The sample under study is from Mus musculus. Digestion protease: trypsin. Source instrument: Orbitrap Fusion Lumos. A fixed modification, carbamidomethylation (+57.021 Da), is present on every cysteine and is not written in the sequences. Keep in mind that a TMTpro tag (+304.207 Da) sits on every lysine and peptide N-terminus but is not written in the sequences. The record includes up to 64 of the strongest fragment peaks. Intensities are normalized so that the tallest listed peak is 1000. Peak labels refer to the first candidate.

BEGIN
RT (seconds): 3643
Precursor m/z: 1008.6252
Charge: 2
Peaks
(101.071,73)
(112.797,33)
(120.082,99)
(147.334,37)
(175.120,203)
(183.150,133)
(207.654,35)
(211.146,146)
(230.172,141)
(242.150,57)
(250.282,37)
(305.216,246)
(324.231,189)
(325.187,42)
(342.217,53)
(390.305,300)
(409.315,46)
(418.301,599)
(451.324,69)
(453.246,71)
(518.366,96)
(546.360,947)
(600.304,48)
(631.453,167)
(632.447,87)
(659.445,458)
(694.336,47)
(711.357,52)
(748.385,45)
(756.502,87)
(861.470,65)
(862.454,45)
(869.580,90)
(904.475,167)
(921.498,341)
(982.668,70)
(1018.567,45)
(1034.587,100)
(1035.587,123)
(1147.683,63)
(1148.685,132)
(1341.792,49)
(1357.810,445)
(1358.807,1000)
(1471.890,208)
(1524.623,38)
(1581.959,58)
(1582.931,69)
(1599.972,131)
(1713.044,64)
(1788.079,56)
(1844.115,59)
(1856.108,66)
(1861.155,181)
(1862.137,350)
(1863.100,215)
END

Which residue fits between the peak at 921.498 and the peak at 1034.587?
Gap: 113.089 | Match: leucine or isoleucine (L/I) | Residue mass: 113.084

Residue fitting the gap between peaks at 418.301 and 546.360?
Delta = 128.059; match: glutamine (Q) (residue mass 128.059).

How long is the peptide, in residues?
Number of residues: 15.

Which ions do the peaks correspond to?
175.12 [y1], 711.36 [y6], 921.50 [y8], 1034.59 [y9], 1357.81 [y12], 418.30 [b1], 546.36 [b2], 659.45 [b3], 756.50 [b4], 869.58 [b5], 982.67 [b6], 694.34 [y6-17], 904.48 [y8-17], 390.31 [a1], 518.37 [a2], 631.45 [a3], 183.15 [int LP-28], 211.15 [int LP], 242.15 [int QL], 324.23 [int LPI], 325.19 [int PLGG], 453.25 [int PLGGQ], 101.07 [Q immonium], 120.08 [F immonium], 305.22 [tag ion], 1035.59 [y9+i]

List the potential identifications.
LQLPILLPLGGQFFR
Estimated confidence: secure, 99%

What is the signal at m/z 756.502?
Ion: b4. m/z: 756.502. Corresponds to the first 4 residues (LQLP), charge 1+.

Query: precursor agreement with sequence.
Taking 1008.6201 as the calculated m/z, the error equals +5.1 ppm.